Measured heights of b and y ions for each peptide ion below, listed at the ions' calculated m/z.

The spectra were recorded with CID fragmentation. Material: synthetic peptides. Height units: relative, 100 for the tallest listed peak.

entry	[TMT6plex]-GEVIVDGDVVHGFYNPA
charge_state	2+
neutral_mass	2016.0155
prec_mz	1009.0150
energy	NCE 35
idx	mz	height (%)	label
1	301.1506	1.0	y3
2	416.2343	4.0	b2
3	452.7192	2.0	y8++
4	464.2140	1.0	y4
5	515.3027	6.0	b3
6	588.2776	3.0	y11++
7	611.2824	2.0	y5
8	628.3867	7.0	b4
9	645.7911	1.0	y12++
10	668.3038	2.0	y6
11	675.3668	14.0	b11++
12	695.3253	2.0	y13++
13	703.8775	15.0	b12++
14	727.4551	8.0	b5
15	751.8674	5.0	y14++
16	777.4117	32.0	b13++
17	801.4016	6.0	y15++
18	805.3628	16.0	y7
19	842.4821	44.0	b6
20	858.9434	40.0	b14++
21	865.9229	5.0	y16++
22	899.5035	20.0	b7
23	904.4312	7.0	y8
24	915.9648	100.0	b15++
25	964.4912	77.0	b16++
26	1014.5305	10.0	b8
27	1113.5989	12.0	b9
28	1118.5265	4.0	y10
29	1175.5480	16.0	y11
30	1212.6674	29.0	b10
31	1290.5750	5.0	y12
32	1349.7262	10.0	b11
33	1389.6433	4.0	y13
34	1406.7477	5.0	b12
35	1502.7274	2.0	y14
36	1553.8162	1.0	b13
37	1601.7958	2.0	y15
38	1716.8794	2.0	b14

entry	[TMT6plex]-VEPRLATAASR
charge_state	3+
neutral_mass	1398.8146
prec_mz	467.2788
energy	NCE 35
idx	mz	height (%)	label
1	167.0977	3.0	y3++
2	175.1190	22.0	y1
3	253.1401	2.0	y5++
4	262.1510	3.0	y2
5	329.2386	28.0	b1
6	333.1881	10.0	y3
7	345.2007	5.0	y7++
8	356.2212	34.0	b4++
9	404.2252	28.0	y4
10	412.7632	3.0	b5++
11	423.2512	8.0	y8++
12	448.2818	18.0	b6++
13	471.7776	100.0	y9++
14	498.8056	4.0	b7++
15	505.2729	39.0	y5
16	534.3242	13.0	b8++
17	536.2989	4.0	y10++
18	555.3340	8.0	b3
19	569.8427	42.0	b9++
20	576.3100	47.0	y6
21	613.3588	51.0	b10++
22	689.3940	93.0	y7

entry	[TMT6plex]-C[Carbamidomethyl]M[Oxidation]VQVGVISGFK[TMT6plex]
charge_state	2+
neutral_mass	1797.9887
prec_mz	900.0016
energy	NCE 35
idx	mz	height (%)	label
1	376.2757	60.0	y1
2	580.3656	40.0	y3
3	667.3976	80.0	y4
4	764.3632	20.0	b4
5	780.4817	60.0	y5
6	863.4316	40.0	b5
7	936.5716	100.0	y7
8	1019.5215	20.0	b7
9	1035.6400	40.0	y8
10	1132.6056	20.0	b8
11	1163.6986	40.0	y9

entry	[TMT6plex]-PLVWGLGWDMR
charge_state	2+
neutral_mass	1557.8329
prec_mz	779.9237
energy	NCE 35
idx	mz	height (%)	label
1	306.1594	74.0	y2
2	421.1864	2.0	y3
3	440.3070	25.0	b2
4	510.7396	3.0	y8++
5	539.3754	37.0	b3
6	607.2657	4.0	y4
7	616.8159	3.0	y10++
8	664.2872	10.0	y5
9	725.4548	21.0	b4
10	782.4763	4.0	b5
11	834.3927	20.0	y7
12	895.5603	19.0	b6
13	952.5817	9.0	b7
14	1020.4720	34.0	y8
15	1119.5404	13.0	y9
16	1138.6610	5.0	b8
17	1232.6245	3.0	y10
18	1253.6880	100.0	b9
19	1384.7285	6.0	b10

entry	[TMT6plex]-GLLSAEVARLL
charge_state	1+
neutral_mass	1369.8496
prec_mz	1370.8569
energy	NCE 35
idx	mz	height (%)	label
1	400.2757	4.0	b2
2	401.2871	1.0	y3
3	472.3242	2.0	y4
4	513.3598	14.0	b3
5	571.3926	20.0	y5
6	600.3918	18.0	b4
7	671.4290	18.0	b5
8	700.4352	3.0	y6
9	771.4723	9.0	y7
10	800.4716	72.0	b6
11	858.5043	7.0	y8
12	899.5400	58.0	b7
13	970.5771	40.0	b8
14	971.5884	7.0	y9
15	1084.6725	48.0	y10
16	1126.6782	100.0	b9
17	1239.7622	89.0	b10

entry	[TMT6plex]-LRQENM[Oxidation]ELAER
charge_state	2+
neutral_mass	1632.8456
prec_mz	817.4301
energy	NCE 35
idx	mz	height (%)	label
1	343.2543	8.3	b1
2	439.7055	8.3	y7++
3	488.2827	66.7	y4
4	499.3554	20.8	b2
5	617.3253	12.5	y5
6	627.4139	16.7	b3
7	630.3344	12.5	b8++
8	646.3066	8.3	y10++
9	665.8530	12.5	b9++
10	730.3743	37.5	b10++
11	756.4565	100.0	b4
12	764.3607	33.3	y6
13	870.4995	12.5	b5
14	878.4036	37.5	y7
15	1007.4462	8.3	y8
16	1017.5349	8.3	b6
17	1135.5048	12.5	y9
18	1146.5775	37.5	b7
19	1459.7412	79.2	b10

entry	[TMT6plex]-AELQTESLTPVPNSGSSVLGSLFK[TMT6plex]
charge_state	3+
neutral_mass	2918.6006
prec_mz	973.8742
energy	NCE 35
idx	mz	height (%)	label
1	376.2757	14.0	y1
2	430.2499	2.0	b2
3	523.3442	45.0	y2
4	543.3340	4.0	b3
5	612.3635	2.0	y10++
6	636.4282	8.0	y3
7	655.8795	1.0	y11++
8	671.3926	7.0	b4
9	723.4603	13.0	y4
10	761.4274	100.0	y13++
11	772.4402	3.0	b5
12	780.4817	34.0	y5
13	810.9615	1.0	y14++
14	859.4879	68.0	y15++
15	893.5658	21.0	y6
16	901.4828	16.0	b6
17	910.0118	35.0	y16++
18	988.5148	5.0	b7
19	992.6342	3.0	y7
20	1010.0698	5.0	y18++
21	1079.6663	4.0	y8
22	1101.5989	40.0	b8
23	1125.1150	2.0	y20++
24	1166.6982	3.0	y9
25	1202.6466	69.0	b9
26	1223.7197	3.0	y10
27	1310.7517	2.0	y11
28	1398.7678	58.0	b11
29	1521.8474	16.0	y13
30	1609.8635	1.0	b13
31	1717.9686	7.0	y15

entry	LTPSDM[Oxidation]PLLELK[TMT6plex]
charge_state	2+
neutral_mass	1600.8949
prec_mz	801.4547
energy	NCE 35
idx	mz	height (%)	label
1	376.2757	8.0	y1
2	489.3598	6.0	y2
3	514.2507	1.0	b5
4	544.8330	2.0	y7++
5	602.3464	2.0	y8++
6	618.4024	6.0	y3
7	661.2861	3.0	b6
8	694.3889	100.0	y10++
9	731.4865	4.0	y4
10	744.9127	4.0	y11++
11	758.3389	4.0	b7
12	844.5705	1.0	y5
13	871.4230	1.0	b8
14	941.6233	14.0	y6
15	984.5070	3.0	b9
16	1088.6587	6.0	y7
17	1113.5497	3.0	b10
18	1226.6337	4.0	b11
19	1387.7704	2.0	y10

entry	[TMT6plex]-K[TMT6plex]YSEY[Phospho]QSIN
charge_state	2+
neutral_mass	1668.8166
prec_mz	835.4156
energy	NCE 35
idx	mz	height (%)	label
1	461.2354	1.0	y4
2	483.7867	9.0	b4++
3	587.4281	9.0	b1
4	605.3015	11.0	b5++
5	669.3308	36.0	b6++
6	704.2651	100.0	y5
7	712.8468	28.0	b7++
8	750.4915	9.0	b2
9	769.3889	27.0	b8++
10	920.3397	1.0	y7
11	966.5660	9.0	b4
12	1083.4031	3.0	y8
13	1209.5957	5.0	b5
14	1337.6543	4.0	b6
15	1424.6863	1.0	b7

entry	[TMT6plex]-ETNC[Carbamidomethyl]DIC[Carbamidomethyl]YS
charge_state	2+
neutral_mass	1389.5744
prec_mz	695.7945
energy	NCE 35
idx	mz	height (%)	label
1	269.1132	15.0	y2
2	359.2128	2.0	b1
3	429.1439	45.0	y3
4	460.2605	2.0	b2
5	542.2279	3.0	y4
6	574.3034	5.0	b3
7	657.2549	2.0	y5
8	734.3340	4.0	b4
9	817.2855	3.0	y6
10	849.3610	15.0	b5
11	931.3284	1.0	y7
12	962.4451	100.0	b6
13	1032.3761	10.0	y8
14	1122.4757	55.0	b7

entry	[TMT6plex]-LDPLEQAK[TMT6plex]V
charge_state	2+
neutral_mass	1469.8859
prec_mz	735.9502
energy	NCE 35
idx	mz	height (%)	label
1	343.2543	10.0	b1
2	458.2812	96.0	b2
3	458.7869	23.0	y6++
4	475.3441	6.0	y2
5	507.3133	1.0	y7++
6	546.3813	6.0	y3
7	668.4180	3.0	b4
8	674.4398	9.0	y4
9	677.4108	26.0	b8++
10	797.4606	8.0	b5
11	803.4824	4.0	y5
12	916.5665	2.0	y6
13	925.5192	3.0	b6
14	996.5563	4.0	b7
15	1013.6193	100.0	y7
16	1128.6462	8.0	y8

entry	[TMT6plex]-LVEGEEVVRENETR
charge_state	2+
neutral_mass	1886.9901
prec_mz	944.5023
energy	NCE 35
idx	mz	height (%)	label
1	276.1666	29.3	y2
2	343.2543	31.7	b1
3	405.2092	2.4	y3
4	442.3227	34.2	b2
5	501.7700	9.8	y8++
6	519.2521	39.0	y4
7	566.2913	9.8	y9++
8	571.3653	85.4	b3
9	620.8586	9.8	b9++
10	628.3867	14.6	b4
11	630.8126	7.3	y10++
12	648.2947	21.9	y5
13	659.3233	53.7	y11++
14	685.3799	4.9	b10++
15	723.8446	4.9	y12++
16	742.4013	14.6	b11++
17	757.4293	65.9	b5
18	773.3788	14.6	y13++
19	804.3959	4.9	y6
20	806.9226	31.7	b12++
21	857.4465	75.6	b13++
22	886.4719	63.4	b6
23	903.4643	14.6	y7
24	985.5403	34.2	b7
25	1002.5327	24.4	y8
26	1084.6088	31.7	b8
27	1131.5753	26.8	y9
28	1240.7098	19.5	b9
29	1317.6393	51.2	y11
30	1369.7524	36.6	b10
31	1446.6819	4.9	y12
32	1483.7954	14.6	b11
33	1545.7504	4.9	y13
34	1612.8380	100.0	b12
35	1713.8856	19.5	b13

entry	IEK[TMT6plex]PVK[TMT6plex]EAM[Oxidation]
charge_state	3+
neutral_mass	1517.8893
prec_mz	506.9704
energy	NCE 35
idx	mz	height (%)	label
1	166.0532	9.0	y1
2	237.0903	5.0	y2
3	243.1339	4.0	b2
4	300.6996	6.0	b3++
5	349.2259	1.0	b4++
6	366.1329	3.0	y3
7	398.7601	13.0	b5++
8	460.2596	100.0	y6++
9	577.3891	33.0	b6++
10	600.3918	38.0	b3
11	638.8886	24.0	y7++
12	641.9104	22.0	b7++
13	677.4290	65.0	b8++
14	703.4099	2.0	y8++
15	723.3909	10.0	y4
16	822.4592	1.0	y5
17	919.5120	5.0	y6